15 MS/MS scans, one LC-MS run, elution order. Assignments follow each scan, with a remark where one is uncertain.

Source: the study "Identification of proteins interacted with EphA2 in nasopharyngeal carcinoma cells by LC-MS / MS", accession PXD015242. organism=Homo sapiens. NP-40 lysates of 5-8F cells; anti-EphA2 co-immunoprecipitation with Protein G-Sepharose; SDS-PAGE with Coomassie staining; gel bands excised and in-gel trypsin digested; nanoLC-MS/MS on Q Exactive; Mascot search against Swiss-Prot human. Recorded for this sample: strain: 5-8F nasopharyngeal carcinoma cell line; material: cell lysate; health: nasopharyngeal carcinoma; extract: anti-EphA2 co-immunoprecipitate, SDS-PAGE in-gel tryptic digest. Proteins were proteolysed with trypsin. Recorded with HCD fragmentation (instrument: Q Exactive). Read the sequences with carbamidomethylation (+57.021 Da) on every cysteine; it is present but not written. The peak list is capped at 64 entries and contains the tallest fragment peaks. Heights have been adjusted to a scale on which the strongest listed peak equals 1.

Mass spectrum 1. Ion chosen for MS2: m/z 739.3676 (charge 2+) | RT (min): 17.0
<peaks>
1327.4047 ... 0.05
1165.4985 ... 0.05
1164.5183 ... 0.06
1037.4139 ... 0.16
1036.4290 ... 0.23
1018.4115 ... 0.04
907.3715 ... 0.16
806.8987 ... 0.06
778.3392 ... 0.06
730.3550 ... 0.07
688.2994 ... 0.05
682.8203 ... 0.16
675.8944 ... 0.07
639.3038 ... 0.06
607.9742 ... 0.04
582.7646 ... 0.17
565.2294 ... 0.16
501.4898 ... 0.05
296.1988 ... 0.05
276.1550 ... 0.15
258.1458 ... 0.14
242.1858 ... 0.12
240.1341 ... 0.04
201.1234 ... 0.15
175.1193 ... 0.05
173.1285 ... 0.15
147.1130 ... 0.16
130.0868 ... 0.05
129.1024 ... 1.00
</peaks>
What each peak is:
m/z 129.1024: y1-H2O
m/z 130.0868: y1-NH3
m/z 147.1130: y1
m/z 173.1285: a2
m/z 201.1234: b2
m/z 242.1858: internal-LK
m/z 258.1458: y2-H2O
m/z 276.1550: y2
m/z 296.1988: b3-H2O
m/z 565.2294: y4
m/z 582.7646: y9^2+
m/z 639.3038: y10^2+
m/z 682.8203: y11^2+
m/z 730.3550: parent-H2O^2+
m/z 778.3392: y6
m/z 907.3715: y7
m/z 1018.4115: y8-H2O
m/z 1036.4290: y8
m/z 1164.5183: y9
Best candidate: ISLKEENVCEEK
Assignment confidence: 0.99
Formula: C61H104N16O24S
Taxon: Homo sapiens

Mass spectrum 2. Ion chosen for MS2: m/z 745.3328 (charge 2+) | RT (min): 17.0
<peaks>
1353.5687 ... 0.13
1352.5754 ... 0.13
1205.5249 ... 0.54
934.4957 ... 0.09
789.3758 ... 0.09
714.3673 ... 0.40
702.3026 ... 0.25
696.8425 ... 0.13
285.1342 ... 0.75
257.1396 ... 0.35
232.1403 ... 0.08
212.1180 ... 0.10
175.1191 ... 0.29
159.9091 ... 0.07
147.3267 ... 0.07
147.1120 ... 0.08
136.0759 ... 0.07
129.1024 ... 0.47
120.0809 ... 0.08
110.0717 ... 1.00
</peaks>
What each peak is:
m/z 110.0717: imm(H)
m/z 120.0809: imm(F)
m/z 175.1191: y1
m/z 232.1403: y2
m/z 257.1396: a2
m/z 285.1342: b2
m/z 702.3026: y6
m/z 1205.5249: y11
Best candidate: HFSTESVPDEEGR
Assignment confidence: 0.90
Formula: C62H92N18O25
Taxon: Homo sapiens

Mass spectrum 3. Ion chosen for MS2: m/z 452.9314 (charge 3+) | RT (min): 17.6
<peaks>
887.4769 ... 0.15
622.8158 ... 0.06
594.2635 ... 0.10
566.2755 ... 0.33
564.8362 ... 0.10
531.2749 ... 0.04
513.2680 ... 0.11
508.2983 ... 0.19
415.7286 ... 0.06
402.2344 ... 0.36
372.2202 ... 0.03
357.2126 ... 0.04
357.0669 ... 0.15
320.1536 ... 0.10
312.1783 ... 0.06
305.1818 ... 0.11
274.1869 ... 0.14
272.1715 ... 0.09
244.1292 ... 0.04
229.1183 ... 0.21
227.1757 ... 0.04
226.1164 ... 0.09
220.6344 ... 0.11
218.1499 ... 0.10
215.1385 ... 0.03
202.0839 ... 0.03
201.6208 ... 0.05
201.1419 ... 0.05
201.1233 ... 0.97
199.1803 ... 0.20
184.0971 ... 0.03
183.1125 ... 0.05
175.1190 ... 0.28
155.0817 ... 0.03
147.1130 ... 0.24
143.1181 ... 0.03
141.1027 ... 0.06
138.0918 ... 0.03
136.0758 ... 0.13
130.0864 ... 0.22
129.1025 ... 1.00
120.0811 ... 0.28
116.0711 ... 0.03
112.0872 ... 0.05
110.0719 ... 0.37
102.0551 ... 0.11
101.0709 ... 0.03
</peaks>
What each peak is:
m/z 102.0551: imm(E)
m/z 129.1025: y1-H2O
m/z 130.0864: y1-NH3
m/z 147.1130: y1
m/z 199.1803: internal-LI-CO
m/z 201.1233: a2
m/z 201.6208: y4^2+
m/z 218.1499: y2
m/z 227.1757: internal-LI
m/z 229.1183: b2
m/z 244.1292: internal-KD
m/z 305.1818: y3
m/z 357.2126: b6^2+
m/z 402.2344: y4
m/z 513.2680: y5-H2O
m/z 531.2749: y5
m/z 564.8362: y10^2+
m/z 887.4769: y8
Best candidate: DLIKDKIEPSAK
Assignment confidence: 0.99
Formula: C60H105N15O20
Taxon: Homo sapiens

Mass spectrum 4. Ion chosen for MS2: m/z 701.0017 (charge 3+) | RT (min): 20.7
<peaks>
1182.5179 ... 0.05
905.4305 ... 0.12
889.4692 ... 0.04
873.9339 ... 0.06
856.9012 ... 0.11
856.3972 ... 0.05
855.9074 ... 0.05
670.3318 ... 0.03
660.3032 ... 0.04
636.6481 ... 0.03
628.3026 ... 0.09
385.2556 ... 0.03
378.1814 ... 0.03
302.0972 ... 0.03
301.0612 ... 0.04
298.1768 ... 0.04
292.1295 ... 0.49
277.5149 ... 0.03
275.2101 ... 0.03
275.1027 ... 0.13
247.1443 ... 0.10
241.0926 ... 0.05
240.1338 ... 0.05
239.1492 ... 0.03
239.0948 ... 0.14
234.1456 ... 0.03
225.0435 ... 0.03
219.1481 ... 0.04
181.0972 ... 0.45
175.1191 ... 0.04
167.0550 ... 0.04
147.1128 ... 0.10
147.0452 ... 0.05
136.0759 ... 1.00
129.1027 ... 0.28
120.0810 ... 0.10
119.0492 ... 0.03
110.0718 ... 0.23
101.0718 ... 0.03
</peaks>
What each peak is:
m/z 101.0718: imm(Q)
m/z 110.0718: imm(H)
m/z 120.0810: imm(F)
m/z 129.1027: y1-H2O
m/z 136.0759: imm(Y)
m/z 147.1128: y1
m/z 219.1481: internal-VF-CO
m/z 247.1443: internal-VF
m/z 275.1027: b2-NH3
m/z 275.2101: y2
m/z 292.1295: b2
m/z 385.2556: y3-H2O
m/z 628.3026: y11-CH4SO^2+
m/z 660.3032: y11^2+
m/z 855.9074: y14^2+
m/z 905.4305: y15^2+
Best candidate: YQVFMLHSNM[+15.9949]QTSDQKK
Assignment confidence: 0.85
Close rivals: YQVFM[+15.9949]LHSNMQTSDQKK (0.05)
These differ only in where the modification sits.
Formula: C90H141N25O29S2
Taxon: Homo sapiens

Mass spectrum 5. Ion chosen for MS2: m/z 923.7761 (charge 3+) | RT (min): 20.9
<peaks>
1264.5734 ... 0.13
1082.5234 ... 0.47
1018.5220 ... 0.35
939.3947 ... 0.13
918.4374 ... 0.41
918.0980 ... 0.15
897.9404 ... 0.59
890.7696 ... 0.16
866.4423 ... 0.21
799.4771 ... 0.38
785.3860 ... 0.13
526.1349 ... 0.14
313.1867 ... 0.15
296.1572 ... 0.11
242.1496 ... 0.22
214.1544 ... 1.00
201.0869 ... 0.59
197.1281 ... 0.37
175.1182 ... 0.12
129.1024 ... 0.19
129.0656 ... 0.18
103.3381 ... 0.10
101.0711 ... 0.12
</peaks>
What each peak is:
m/z 101.0711: a1
m/z 129.0656: internal-AG
m/z 175.1182: y1
m/z 201.0869: internal-AE
m/z 214.1544: a2
m/z 242.1496: b2
m/z 296.1572: b3-NH3
m/z 313.1867: b3
m/z 785.3860: y16^2+
m/z 897.9404: y18^2+
m/z 918.0980: parent-NH3^3+
m/z 918.4374: parent-NH3^3+ 13C
m/z 1018.5220: y10-CH4SO
m/z 1082.5234: y10
m/z 1264.5734: y26^2+
Best candidate: QIAESANSSSPQSSAGGKPAM[+15.9949]SYASALR
Assignment confidence: 0.60

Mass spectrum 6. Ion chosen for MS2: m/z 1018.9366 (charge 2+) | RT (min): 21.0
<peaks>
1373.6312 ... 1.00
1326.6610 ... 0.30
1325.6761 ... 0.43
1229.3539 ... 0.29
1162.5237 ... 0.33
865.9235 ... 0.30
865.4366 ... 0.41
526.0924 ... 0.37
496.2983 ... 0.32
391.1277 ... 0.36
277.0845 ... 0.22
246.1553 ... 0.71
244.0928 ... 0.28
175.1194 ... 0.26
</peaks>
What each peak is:
m/z 175.1194: y1
m/z 244.0928: b2
m/z 246.1553: y2
m/z 277.0845: internal-M[+15.9949]E
m/z 391.1277: b3
m/z 496.2983: y4
m/z 1373.6312: y12
Best candidate: DQM[+15.9949]EGSPNSSESFEHIAR
Assignment confidence: 0.90
Formula: C82H125N25O34S
Taxon: Homo sapiens

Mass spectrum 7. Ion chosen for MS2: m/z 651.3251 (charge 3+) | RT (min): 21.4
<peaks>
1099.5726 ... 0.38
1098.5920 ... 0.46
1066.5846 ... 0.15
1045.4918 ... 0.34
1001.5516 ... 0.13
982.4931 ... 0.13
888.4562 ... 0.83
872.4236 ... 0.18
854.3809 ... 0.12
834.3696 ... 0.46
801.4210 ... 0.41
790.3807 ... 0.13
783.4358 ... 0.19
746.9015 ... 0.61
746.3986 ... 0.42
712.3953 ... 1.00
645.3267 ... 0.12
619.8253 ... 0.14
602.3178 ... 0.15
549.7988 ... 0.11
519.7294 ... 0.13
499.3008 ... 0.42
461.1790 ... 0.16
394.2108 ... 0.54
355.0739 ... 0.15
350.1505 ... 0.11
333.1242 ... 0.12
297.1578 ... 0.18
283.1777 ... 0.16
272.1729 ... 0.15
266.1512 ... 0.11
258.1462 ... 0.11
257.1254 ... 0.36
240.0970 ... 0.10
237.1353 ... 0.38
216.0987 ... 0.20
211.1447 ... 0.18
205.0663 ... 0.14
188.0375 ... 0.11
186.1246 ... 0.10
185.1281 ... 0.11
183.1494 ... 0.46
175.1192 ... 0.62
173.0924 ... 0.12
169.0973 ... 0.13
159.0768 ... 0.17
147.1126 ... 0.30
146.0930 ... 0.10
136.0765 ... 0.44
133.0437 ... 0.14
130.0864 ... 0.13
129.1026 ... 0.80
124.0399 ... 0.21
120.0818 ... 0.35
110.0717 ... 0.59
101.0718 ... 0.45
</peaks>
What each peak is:
m/z 101.0718: imm(Q)
m/z 175.1192: y1
m/z 205.0663: b2
m/z 266.1512: internal-PPA
m/z 297.1578: internal-PAQ
m/z 333.1242: b3
m/z 394.2108: internal-QPPA
m/z 461.1790: b4
m/z 499.3008: y4
m/z 549.7988: y10^2+
m/z 645.3267: parent-H2O^3+
m/z 746.3986: y14^2+
m/z 746.9015: y14^2+ 13C
m/z 790.3807: b8-CH4SO
m/z 801.4210: y7
m/z 854.3809: b8
m/z 888.4562: y8
m/z 1001.5516: y9
m/z 1098.5920: y10
Best candidate: GM[+15.9949]QQPPAQPLSSSQPNLR
Assignment confidence: 0.90
Formula: C81H134N26O28S
Taxon: Homo sapiens

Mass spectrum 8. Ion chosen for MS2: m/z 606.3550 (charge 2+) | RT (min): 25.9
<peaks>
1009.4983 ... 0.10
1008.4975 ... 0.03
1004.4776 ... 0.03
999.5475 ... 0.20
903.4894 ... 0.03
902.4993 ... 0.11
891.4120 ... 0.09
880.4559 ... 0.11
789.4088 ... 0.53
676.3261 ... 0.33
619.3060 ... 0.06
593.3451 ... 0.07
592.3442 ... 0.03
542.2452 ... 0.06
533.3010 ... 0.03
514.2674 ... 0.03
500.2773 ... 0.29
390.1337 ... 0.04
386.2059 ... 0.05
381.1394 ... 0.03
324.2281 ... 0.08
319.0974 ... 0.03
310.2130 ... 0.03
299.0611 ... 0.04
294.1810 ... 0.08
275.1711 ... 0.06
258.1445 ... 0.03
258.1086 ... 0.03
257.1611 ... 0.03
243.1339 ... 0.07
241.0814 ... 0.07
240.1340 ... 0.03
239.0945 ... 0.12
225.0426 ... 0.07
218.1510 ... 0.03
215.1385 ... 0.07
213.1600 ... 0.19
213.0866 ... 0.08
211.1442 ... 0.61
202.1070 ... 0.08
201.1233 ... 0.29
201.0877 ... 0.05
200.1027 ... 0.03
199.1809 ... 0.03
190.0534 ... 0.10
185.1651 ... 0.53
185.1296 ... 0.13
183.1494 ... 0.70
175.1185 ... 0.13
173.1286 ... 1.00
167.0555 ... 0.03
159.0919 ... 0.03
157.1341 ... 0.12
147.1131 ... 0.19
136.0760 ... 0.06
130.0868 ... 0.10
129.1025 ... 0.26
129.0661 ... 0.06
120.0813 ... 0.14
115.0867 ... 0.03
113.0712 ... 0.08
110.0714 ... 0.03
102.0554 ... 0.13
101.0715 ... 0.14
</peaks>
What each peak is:
m/z 101.0715: imm(Q)
m/z 102.0554: imm(E)
m/z 129.1025: y1-H2O
m/z 130.0868: y1-NH3
m/z 147.1131: y1
m/z 185.1651: a2
m/z 213.1600: b2
m/z 257.1611: y2-H2O
m/z 258.1445: y2-NH3
m/z 275.1711: y2
m/z 310.2130: b3
m/z 324.2281: internal-LPL
m/z 386.2059: y3-H2O
m/z 500.2773: y9^2+
m/z 514.2674: y4-H2O
m/z 619.3060: y5
m/z 676.3261: y6
m/z 789.4088: y7
m/z 902.4993: y8
m/z 999.5475: y9
Best candidate: VLPLIGSQEQK
Assignment confidence: 0.99
Formula: C54H94N14O17
Taxon: Homo sapiens

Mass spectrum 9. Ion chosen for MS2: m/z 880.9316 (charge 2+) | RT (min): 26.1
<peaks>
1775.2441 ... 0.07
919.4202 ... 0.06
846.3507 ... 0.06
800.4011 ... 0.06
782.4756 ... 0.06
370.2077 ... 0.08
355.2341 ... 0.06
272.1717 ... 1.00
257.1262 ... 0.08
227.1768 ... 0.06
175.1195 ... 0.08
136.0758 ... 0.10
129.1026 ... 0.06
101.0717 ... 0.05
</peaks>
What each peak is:
m/z 101.0717: imm(Q)
m/z 175.1195: y1
m/z 227.1768: b2
m/z 257.1262: internal-QQ
m/z 272.1717: y2
m/z 355.2341: b3
m/z 370.2077: internal-LQQ
m/z 846.3507: y8
Best candidate: LLQQLAM[+15.9949]TGSEEGDPR
Assignment confidence: 0.90
Formula: C72H121N21O28S
Taxon: Homo sapiens

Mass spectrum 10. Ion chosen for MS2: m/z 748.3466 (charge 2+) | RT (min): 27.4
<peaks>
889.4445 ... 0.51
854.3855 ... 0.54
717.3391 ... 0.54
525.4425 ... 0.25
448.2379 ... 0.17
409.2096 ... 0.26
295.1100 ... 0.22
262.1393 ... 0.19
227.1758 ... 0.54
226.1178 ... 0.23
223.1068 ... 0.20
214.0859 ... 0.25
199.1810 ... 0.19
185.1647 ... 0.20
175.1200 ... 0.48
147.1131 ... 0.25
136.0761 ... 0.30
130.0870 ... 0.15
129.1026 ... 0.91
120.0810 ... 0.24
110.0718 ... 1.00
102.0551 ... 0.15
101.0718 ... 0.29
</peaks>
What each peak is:
m/z 110.0718: imm(H)
m/z 120.0810: imm(F)
m/z 136.0761: imm(Y)
m/z 175.1200: y1
m/z 295.1100: b2
m/z 448.2379: y3
m/z 717.3391: y6
m/z 854.3855: y7
Best candidate: FM[+15.9949]LYAHGPDLCR
Assignment confidence: 0.90
Formula: C66H98N18O18S2
Taxon: Homo sapiens

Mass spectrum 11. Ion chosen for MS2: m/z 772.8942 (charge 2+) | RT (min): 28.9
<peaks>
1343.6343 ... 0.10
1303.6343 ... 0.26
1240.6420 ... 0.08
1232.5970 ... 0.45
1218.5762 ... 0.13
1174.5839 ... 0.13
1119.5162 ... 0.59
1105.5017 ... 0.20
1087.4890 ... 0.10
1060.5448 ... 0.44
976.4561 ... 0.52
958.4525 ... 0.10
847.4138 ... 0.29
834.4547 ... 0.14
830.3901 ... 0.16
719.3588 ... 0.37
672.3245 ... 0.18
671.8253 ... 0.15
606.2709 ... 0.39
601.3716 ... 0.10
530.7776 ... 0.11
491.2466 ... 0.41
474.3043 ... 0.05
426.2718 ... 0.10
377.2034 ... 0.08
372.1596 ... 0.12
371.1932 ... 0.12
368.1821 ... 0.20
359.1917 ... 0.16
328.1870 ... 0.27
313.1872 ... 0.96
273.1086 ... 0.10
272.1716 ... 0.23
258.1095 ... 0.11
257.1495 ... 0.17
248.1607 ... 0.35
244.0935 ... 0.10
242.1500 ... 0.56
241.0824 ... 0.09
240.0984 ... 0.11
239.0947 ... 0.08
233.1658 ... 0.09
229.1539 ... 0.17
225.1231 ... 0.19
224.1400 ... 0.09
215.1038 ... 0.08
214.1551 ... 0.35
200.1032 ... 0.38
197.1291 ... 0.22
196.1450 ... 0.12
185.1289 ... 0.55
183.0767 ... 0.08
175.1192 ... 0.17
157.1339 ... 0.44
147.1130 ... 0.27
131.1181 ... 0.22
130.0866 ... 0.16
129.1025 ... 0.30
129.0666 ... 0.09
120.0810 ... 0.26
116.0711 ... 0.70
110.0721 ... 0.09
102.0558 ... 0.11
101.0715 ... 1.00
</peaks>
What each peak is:
m/z 101.0715: imm(Q)
m/z 102.0558: imm(E)
m/z 175.1192: y1
m/z 214.1551: a2
m/z 224.1400: b2-H2O
m/z 225.1231: b2-NH3
m/z 242.1500: b2
m/z 371.1932: b3
m/z 474.3043: y4
m/z 530.7776: y9^2+
m/z 834.4547: y7
m/z 1060.5448: y9
m/z 1174.5839: y10
m/z 1303.6343: y11
Best candidate: LQENPESCLSIVR
Assignment confidence: 0.99
Formula: C64H109N19O23S
Taxon: Homo sapiens

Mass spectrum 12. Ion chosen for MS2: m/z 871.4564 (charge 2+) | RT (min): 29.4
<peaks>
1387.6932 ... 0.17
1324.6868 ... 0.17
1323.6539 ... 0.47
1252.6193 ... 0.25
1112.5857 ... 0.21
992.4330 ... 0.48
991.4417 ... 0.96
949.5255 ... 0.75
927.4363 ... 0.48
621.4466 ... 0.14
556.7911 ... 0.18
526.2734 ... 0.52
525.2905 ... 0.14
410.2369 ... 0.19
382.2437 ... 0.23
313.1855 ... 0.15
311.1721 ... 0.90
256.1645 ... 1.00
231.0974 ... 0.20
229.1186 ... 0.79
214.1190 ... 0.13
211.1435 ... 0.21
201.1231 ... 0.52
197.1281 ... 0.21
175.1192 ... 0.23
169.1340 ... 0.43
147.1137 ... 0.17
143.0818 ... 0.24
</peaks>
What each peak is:
m/z 143.0818: b2
m/z 175.1192: y1
m/z 256.1645: b3
m/z 526.2734: y4
m/z 556.7911: y9^2+
m/z 949.5255: y8
m/z 1112.5857: y9
m/z 1387.6932: y12
Best candidate: AALVAGM[+15.9949]YPNLVHVDR
Assignment confidence: 0.90
Formula: C77H124N22O22S
Taxon: Homo sapiens

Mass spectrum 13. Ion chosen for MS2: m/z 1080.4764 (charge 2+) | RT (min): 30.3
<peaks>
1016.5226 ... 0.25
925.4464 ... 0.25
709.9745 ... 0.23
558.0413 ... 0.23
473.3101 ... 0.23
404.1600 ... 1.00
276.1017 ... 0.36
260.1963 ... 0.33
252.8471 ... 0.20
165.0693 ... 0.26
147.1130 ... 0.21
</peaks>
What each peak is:
m/z 147.1130: y1
m/z 260.1963: y2
m/z 276.1017: b2
m/z 404.1600: b3
m/z 473.3101: y4
m/z 925.4464: y7
Best candidate: M[+15.9949]QQLNNM[+15.9949]DEVCYENVLK
Assignment confidence: 0.90
Formula: C88H142N24O33S3
Taxon: Homo sapiens

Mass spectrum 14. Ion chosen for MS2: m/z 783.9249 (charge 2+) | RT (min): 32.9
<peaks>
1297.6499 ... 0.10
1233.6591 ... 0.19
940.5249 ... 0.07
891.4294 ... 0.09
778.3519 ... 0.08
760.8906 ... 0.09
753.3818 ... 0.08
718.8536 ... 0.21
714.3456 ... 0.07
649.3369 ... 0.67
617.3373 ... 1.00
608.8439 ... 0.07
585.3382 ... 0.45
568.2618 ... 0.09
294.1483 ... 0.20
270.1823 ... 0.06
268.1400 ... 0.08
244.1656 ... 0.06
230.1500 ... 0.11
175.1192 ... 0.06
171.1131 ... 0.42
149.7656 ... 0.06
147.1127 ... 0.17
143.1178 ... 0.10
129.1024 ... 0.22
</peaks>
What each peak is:
m/z 129.1024: y1-H2O
m/z 143.1178: a2
m/z 147.1127: y1
m/z 171.1131: b2
m/z 230.1500: y2-CH4SO
m/z 270.1823: b3
m/z 294.1483: y2
m/z 617.3373: y5-H2O
m/z 649.3369: y11^2+
m/z 1233.6591: y11-CH4SO
Best candidate: GLVPPM[+15.9949]HLADILM[+15.9949]K
Assignment confidence: 0.90
Formula: C70H119N17O19S2
Taxon: Homo sapiens

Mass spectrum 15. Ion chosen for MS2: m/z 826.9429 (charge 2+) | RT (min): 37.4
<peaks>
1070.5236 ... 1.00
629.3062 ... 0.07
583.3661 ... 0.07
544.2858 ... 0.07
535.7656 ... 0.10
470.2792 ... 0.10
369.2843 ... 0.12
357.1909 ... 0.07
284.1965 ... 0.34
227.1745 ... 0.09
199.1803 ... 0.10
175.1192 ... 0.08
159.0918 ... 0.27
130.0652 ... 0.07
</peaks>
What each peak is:
m/z 159.0918: imm(W)
m/z 175.1192: y1
m/z 199.1803: a2
m/z 227.1745: b2
m/z 284.1965: b3
m/z 357.1909: internal-GLW
m/z 470.2792: internal-LGLW
m/z 535.7656: y10^2+
m/z 544.2858: y5
m/z 583.3661: b5
m/z 1070.5236: y10
Best candidate: LLGLWPATQENPSAR
Assignment confidence: 0.90
Formula: C74H117N21O22
Taxon: Homo sapiens